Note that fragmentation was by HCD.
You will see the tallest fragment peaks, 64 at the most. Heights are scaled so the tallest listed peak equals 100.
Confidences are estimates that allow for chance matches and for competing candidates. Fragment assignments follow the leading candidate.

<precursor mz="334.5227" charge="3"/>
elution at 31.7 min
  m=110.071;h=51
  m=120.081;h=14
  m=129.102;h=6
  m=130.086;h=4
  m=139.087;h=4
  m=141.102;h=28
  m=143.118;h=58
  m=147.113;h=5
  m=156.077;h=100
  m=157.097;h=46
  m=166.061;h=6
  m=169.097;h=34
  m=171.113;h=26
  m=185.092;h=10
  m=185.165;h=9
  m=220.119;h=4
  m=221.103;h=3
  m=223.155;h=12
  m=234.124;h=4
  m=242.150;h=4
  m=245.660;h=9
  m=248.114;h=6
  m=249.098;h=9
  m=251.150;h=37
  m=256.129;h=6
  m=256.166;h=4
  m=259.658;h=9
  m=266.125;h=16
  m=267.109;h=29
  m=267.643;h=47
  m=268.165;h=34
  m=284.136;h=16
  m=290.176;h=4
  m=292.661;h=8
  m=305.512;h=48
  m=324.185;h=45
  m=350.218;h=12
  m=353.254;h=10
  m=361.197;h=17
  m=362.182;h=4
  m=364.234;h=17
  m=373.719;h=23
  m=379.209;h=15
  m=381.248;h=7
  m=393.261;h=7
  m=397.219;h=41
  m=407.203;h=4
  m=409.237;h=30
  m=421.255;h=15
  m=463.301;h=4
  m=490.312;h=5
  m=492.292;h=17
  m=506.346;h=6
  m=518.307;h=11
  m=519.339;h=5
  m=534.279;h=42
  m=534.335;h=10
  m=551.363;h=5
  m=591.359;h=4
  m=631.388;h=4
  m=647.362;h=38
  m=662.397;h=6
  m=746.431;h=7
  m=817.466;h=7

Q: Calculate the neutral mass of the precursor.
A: It is 1000.546 Da, since (m/z − 1.00728) × 3 gives that value.

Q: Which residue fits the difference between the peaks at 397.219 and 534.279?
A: The residue mass of histidine (H) is 137.059, which matches the gap of 137.060.

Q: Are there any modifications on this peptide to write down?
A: No, nothing to report.

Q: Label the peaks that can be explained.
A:
H immonium	110.071
internal PA-CO	141.102
internal AV-CO	143.118
y1	156.077
a2	157.097
internal PA	169.097
internal AV	171.113
b2	185.092
internal LH-CO	223.155
internal LQ	242.150
internal LH	251.150
b3	256.129
y2-H2O	266.125
y2-NH3	267.109
y4^2	267.643
internal PAV	268.165
y2	284.136
y8^3	305.512
y5^2	324.185
internal VLH	350.218
internal LHL	364.234
y6^2	373.719
y3-H2O	379.209
internal PAVL	381.248
y3	397.219
y7^2	409.237
internal AVLH	421.255
internal VLHL	463.301
internal LHLQ	492.292
internal PAVLH	518.307
y4	534.279
internal PAVLHL	631.388
y5	647.362
y6	746.431
y7	817.466

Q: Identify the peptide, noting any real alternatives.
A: SPAVLHLQH
Probability: 0.99
Other candidates: none